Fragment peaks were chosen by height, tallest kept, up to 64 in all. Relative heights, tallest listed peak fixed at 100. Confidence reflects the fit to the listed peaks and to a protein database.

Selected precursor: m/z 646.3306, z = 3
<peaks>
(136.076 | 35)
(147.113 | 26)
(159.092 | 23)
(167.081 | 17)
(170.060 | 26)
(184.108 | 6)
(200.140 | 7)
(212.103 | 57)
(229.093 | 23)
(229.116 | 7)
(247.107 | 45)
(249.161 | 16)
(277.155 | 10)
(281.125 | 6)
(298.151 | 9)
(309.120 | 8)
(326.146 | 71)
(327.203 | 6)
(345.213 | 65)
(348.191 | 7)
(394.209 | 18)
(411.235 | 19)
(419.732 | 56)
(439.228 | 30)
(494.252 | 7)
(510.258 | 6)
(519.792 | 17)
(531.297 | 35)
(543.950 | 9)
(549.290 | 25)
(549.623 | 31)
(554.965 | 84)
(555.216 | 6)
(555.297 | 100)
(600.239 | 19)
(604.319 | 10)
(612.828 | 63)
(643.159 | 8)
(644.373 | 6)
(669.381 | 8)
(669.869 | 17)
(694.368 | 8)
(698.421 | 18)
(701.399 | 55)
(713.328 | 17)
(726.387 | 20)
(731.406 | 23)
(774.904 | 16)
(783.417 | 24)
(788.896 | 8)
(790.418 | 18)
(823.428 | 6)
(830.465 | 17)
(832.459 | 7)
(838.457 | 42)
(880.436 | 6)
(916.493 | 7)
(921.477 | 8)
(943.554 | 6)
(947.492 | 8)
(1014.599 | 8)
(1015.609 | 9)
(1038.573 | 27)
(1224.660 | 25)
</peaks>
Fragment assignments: {"147.11": "y_1 +K", "345.21": "y_3 +PT", "531.30": "y_4 +W", "644.37": "y_5 +I", "701.40": "y_6 +G", "838.46": "y_7 +H", "419.73": "y_7^2+", "1038.57": "y_9 +TV", "519.79": "y_9^2+", "1224.66": "y_10 +W", "612.83": "y_10^2+", "669.38": "y_11^2+ +I", "726.39": "y_12^2+ +N", "783.42": "y_13^2+ +N", "554.97": "y_14^3+ +P", "600.24": "b_5", "713.33": "b_6 +I", "327.20": "y_3-18", "604.32": "y_10-17^2+", "774.90": "y_13-17^2+", "823.43": "y_14-17^2+", "247.11": "a_2", "184.11": "int. PN-28", "212.10": "int. PN", "229.09": "int. NN", "326.15": "int. PNN", "439.23": "int. PNNI", "494.25": "int. HGIW", "136.08": "immonium Y", "159.09": "immonium W", "555.30": "y_14^3+ iso1"}
Best hit: [Gln->pyro-Glu]-QYPNNIWTVHGIWPTK
How sure: secure
Alternatives: none close
Formula: C93H129N23O23
Monoisotopic mass: 1935.9632 Da
Precursor mass error: +3.5 ppm
Explained intensity: 72%
Source protein: Uncharacterized protein (NEZAVI_LOCUS14726, A0A9P0MYA5)
Protein's organism: Nezara viridula
Order not shown by the fragments: Q1-Y2, T8-V9, P14-T15

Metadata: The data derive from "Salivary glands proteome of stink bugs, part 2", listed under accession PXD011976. Sample origin: Nezara viridula. The digest was prepared with trypsin. Instrument for these spectra: Q Exactive Plus.